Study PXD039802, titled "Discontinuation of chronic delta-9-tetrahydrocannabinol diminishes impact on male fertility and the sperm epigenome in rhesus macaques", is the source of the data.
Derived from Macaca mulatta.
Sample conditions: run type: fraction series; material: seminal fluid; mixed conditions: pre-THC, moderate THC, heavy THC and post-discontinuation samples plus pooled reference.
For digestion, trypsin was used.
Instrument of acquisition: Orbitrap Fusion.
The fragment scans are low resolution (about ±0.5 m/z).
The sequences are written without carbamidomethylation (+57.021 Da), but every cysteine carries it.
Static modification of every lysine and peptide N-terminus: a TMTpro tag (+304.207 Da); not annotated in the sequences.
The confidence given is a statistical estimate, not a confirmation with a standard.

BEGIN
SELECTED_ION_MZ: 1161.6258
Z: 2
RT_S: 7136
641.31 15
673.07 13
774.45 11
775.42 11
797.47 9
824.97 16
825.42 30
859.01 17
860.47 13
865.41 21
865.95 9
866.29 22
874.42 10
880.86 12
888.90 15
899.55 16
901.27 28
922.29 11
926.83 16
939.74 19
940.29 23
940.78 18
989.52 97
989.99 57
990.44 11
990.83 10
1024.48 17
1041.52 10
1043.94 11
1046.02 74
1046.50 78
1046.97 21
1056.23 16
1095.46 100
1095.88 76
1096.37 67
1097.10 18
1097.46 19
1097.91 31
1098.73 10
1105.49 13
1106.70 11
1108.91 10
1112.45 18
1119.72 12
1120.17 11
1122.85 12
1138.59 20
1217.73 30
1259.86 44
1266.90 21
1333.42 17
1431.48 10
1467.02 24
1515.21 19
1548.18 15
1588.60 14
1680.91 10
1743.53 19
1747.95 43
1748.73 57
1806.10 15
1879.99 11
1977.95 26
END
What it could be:
#1 ITDLIEDLDSQTVMVLVN | 0.90
Error: +0.4 ppm
Matched intensity: 15%
Cleavages seen: 6 of 17
Stretches of unproven order: I1-I5, D7-L8, D9-Q11, T12-V13, M14-V15, L16-N18
Interpreted peaks: y7+ = 775.42; b5+ = 860.47; b6+ = 989.52; y10+ = 1105.49; b8+ = 1217.73; b13+ = 1747.95; b15+ = 1977.95